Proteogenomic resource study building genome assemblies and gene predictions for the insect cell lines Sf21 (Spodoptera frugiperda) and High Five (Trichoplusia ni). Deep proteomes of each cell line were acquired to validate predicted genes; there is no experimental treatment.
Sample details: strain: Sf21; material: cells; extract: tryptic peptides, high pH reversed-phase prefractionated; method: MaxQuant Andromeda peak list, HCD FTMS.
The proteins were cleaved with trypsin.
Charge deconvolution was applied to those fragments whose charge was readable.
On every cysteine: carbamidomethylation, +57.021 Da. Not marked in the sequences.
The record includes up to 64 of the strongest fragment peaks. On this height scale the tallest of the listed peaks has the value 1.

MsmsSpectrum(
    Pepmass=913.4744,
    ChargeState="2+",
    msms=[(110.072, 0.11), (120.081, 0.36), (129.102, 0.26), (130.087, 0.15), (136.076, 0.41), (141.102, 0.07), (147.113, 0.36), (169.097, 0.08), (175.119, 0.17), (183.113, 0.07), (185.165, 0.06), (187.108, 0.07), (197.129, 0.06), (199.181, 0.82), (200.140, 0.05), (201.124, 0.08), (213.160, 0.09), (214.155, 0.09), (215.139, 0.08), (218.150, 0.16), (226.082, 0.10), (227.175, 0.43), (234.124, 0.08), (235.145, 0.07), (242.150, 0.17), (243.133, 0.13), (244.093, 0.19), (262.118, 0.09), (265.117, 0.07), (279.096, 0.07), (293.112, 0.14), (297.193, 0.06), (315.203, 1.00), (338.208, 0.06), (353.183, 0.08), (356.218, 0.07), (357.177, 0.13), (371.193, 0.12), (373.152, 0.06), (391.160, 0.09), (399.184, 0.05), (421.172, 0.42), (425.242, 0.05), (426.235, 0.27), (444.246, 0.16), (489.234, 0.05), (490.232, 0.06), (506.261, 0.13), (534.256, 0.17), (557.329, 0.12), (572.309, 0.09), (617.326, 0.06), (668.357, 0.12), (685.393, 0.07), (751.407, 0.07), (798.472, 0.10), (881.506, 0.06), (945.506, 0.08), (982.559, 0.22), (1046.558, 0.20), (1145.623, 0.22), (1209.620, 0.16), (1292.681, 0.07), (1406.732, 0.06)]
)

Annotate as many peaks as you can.
y_3 = 315.203, a_2 = 199.181, b_2 = 227.175, imm. Y = 136.076, imm. F = 120.081, y_1 = 147.113, y_4-H2O = 426.235, y_1-H2O = 129.102, y_10-CH4SO = 1145.623, y_9-CH4SO = 982.559, y_9 = 1046.558, int(EN) = 244.093, int(LQ) = 242.150, y_10 = 1209.620, y_2 = 218.150, y_4 = 444.246, y_1-NH3 = 130.087, int(LEN) = 357.177, int(LE) = 243.133, y_5 = 557.329, int(QLE) = 371.193, y_6-NH3 = 668.357, int(EN-H2O) = 226.082, y_7 = 798.472, int(LQ-CO) = 214.155, int(ENF) = 391.160, int(NF) = 262.118, int(LE-CO) = 215.139, y_2-NH3 = 201.124, int(PA) = 169.097, y_8 = 945.506, int(NF-CO) = 234.124, int(QLE-H2O) = 353.183, y_6 = 685.393, b_3 = 356.218, y_11-CH4SO = 1292.681, int(PA-CO) = 141.102, int(YT) = 265.117, b_3-H2O = 338.208, y_8-CH4SO = 881.506, int(ENF-H2O) = 373.152, y_3-H2O = 297.193, y_12-CH4SO = 1406.732, int(TM[Oxidation]LQ) = 490.232, b_5 = 617.326, y_2-H2O = 200.140

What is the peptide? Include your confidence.
LLENFYTM[Oxidation]LQLEPAK, high

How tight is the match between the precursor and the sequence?
Theoretical m/z 913.4739; mass error +0.6 ppm.

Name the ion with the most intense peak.
For m/z 315.203, the assignment is y_3: the last 3 residues (PAK), charge 1+.

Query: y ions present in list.
y1, y2, y3, y4, y5, y6, y7, y8, y9 and y10.

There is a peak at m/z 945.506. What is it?
That's y_8 at m/z 945.506, in other words the last 8 residues (MLQLEPAK), charge 1+.